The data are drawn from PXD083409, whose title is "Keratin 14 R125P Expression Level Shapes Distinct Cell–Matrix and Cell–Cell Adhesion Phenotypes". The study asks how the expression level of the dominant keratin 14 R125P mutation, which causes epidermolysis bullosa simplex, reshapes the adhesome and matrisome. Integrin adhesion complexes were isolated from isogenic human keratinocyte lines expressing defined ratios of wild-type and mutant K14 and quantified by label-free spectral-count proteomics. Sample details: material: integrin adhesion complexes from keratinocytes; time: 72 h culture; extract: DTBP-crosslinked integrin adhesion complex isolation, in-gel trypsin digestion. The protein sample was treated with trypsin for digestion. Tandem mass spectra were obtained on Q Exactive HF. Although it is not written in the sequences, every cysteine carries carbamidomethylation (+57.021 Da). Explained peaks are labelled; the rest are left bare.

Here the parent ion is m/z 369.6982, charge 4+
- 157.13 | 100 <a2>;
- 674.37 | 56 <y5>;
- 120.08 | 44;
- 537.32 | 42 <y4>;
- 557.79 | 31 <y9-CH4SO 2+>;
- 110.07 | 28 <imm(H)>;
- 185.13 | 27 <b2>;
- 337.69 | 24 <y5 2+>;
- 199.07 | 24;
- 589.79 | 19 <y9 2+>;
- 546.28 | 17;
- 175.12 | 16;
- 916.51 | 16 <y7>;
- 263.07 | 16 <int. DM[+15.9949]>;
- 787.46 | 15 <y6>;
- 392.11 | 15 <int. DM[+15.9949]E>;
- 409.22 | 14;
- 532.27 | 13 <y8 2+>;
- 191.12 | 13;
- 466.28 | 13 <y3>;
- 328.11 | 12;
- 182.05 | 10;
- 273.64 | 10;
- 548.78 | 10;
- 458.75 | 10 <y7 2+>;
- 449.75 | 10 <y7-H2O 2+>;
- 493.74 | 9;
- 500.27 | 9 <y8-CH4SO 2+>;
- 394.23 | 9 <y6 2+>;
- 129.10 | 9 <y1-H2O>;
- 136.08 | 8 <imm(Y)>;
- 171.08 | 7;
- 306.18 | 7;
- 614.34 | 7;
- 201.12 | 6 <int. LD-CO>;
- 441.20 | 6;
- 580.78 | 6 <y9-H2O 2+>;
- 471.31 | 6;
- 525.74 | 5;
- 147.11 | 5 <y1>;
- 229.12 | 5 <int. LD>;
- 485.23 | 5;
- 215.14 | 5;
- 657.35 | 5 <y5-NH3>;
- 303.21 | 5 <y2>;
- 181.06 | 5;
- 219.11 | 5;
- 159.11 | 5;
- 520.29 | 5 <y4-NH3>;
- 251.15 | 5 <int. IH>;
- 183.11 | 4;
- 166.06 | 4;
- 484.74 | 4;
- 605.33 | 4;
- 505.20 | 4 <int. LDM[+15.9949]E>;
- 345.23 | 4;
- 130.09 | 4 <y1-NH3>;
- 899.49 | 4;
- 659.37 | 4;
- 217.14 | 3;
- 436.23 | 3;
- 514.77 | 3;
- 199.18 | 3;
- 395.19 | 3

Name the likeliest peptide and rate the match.
1. LALDM[+15.9949]EIHAYRK (prob. 99%)

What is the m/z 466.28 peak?
m/z 466.28 is identified as y3, representing the last 3 residues (YRK), charge 1+.